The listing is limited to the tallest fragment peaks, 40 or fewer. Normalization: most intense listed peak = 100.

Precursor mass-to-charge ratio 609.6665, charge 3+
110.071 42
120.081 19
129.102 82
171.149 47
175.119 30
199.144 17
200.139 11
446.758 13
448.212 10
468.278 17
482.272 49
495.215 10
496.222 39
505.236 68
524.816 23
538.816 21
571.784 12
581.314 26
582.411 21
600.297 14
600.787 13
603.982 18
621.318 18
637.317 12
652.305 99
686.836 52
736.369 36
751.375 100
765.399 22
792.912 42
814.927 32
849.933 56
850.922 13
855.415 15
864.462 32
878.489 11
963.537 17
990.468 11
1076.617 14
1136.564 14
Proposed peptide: VVKQVHSNAIVFGGTDR
How sure: confident, 99%
Modified residues: none
Error: -1.2 ppm
Backbone bonds with an ion: 10 of 16
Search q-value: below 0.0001
Protein match: Bifunctional purine biosynthesis protein PurH (purH, B2URE6)
Position in protein: 409-425
Protein's organism: Akkermansia muciniphila
Precursor neutral mass: 1825.978 Da
Peak labels: 175.119 y1, 448.212 y4, 505.236 y5, 652.305 y6, 751.375 y7, 864.462 y8, 1136.564 y11, 637.317 y12++, 814.927 y15++, 199.144 b2, 446.758 b8++, 963.537 b9, 482.272 b9++, 1076.617 b10, 538.816 b10++, 171.149 a2, 110.071 H immonium, 120.081 F immonium

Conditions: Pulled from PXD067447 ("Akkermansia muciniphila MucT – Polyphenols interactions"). Origin (species): Akkermansia muciniphila ATCC BAA-835. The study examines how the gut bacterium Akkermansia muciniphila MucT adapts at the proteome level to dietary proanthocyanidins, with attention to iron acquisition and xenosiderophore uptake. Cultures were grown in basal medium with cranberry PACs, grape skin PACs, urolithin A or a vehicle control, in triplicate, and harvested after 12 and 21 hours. Sample conditions: strain: MucT (ATCC BAA-835); material: cells; medium: basal medium; treatment: vehicle control; time: 21 h. Proteolysis: trypsin. Fragment spectra were generated by HCD and measured on Orbitrap Exploris 480.